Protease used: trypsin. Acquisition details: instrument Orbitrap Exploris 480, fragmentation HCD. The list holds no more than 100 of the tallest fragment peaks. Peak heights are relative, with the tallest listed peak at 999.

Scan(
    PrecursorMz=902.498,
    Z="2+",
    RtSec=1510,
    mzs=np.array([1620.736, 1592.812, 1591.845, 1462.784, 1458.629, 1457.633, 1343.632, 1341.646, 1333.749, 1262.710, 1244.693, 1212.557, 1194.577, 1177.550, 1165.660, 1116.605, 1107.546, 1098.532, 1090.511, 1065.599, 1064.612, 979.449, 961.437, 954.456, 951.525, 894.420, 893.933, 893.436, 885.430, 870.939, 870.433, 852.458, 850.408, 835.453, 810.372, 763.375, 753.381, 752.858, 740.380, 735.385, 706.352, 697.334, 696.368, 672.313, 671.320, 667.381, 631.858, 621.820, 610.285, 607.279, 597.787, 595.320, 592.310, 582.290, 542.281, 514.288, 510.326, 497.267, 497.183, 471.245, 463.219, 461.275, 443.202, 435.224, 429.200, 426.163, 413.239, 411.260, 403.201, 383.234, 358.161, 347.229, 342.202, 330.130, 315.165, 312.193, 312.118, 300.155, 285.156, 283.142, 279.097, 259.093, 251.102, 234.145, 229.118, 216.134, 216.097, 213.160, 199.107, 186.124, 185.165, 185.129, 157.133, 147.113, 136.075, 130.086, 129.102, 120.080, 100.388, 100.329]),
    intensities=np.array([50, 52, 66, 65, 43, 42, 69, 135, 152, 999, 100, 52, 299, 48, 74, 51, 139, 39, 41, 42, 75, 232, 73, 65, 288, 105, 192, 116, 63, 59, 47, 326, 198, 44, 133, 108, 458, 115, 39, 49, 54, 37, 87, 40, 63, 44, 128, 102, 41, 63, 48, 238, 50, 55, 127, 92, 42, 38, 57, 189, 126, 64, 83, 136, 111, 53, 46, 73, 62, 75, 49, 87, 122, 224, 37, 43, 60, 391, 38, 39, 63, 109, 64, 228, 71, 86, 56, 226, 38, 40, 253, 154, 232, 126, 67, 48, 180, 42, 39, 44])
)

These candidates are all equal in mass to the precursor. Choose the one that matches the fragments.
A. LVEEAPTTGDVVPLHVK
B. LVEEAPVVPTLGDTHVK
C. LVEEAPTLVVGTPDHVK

C
Ion types: b and y; matched: 15 for A, 13 for B and 19 for C.

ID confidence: 99%
Assigned peaks: 129.102 [y1-18], 130.086 [y1-17], 147.113 [y1], 185.165 [a2], 213.160 [b2], 312.118 [internal-EEA-18], 312.193 [internal-PTL], 330.130 [internal-EEA], 342.202 [b3], 358.161 [internal-VEE], 411.260 [internal-PTLV], 429.200 [internal-VEEA], 471.245 [b4], 510.326 [internal-PTLVV], 514.288 [a5], 542.281 [b5], 595.320 [y5], 631.858 [y12^2], 667.381 [y13^2], 696.368 [y6], 735.385 [y7-18], 740.380 [b7], 753.381 [y7], 835.453 [b8-18], 852.458 [y8], 951.525 [y9], 1064.612 [y10], 1165.660 [y11], 1244.693 [y12-18], 1262.710 [y12], 1333.749 [y13], 1462.784 [y14], 1591.845 [y15]